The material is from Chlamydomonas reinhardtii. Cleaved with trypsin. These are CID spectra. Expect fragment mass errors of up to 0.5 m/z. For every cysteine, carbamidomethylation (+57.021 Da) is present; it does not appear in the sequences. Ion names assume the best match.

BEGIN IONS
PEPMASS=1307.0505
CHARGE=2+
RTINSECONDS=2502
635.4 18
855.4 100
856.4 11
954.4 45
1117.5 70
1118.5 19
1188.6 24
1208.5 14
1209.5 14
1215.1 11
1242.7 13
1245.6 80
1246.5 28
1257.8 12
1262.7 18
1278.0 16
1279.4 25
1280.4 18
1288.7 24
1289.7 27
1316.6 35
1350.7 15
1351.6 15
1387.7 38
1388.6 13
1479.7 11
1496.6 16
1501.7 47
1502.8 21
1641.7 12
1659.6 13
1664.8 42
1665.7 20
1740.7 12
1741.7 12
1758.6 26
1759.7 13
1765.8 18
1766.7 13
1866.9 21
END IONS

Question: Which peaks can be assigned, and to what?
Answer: 635.4 (y5), 855.4 (y7), 856.4 (y7 M+1), 954.4 (y8), 1117.5 (y9), 1118.5 (y9 M+1), 1188.6 (y10), 1208.5 (b10-H2O), 1209.5 (b10-NH3), 1215.1 (y21++), 1245.6 (y11), 1246.5 (y11 M+1), 1316.6 (y12), 1387.7 (y13), 1388.6 (y13 M+1), 1479.7 (b14-NH3), 1496.6 (b14), 1501.7 (y14), 1502.8 (y14 M+1), 1641.7 (b15-H2O), 1659.6 (b15), 1664.8 (y15), 1665.7 (y15 M+1), 1740.7 (b16-H2O), 1758.6 (b16), 1759.7 (b16 M+1), 1765.8 (y16), 1766.7 (y16 M+1), 1866.9 (y17)

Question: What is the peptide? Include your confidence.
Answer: SPNCCQTTYNAAGAYVGYSCVNR [99%]

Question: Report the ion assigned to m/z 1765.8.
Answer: The signal at m/z 1765.8 corresponds to y16, namely the last 16 residues (TYNAAGAYVGYSCVNR), charge 1+.

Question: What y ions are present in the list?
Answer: y5, y7, y8, y9, y10, y11, y12, y13, y14, y15, y16, y17 and y21.

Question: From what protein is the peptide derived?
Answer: Uncharacterized protein (CHLRE_16g668700v5, A0A2K3CUE0), residues 76 to 98.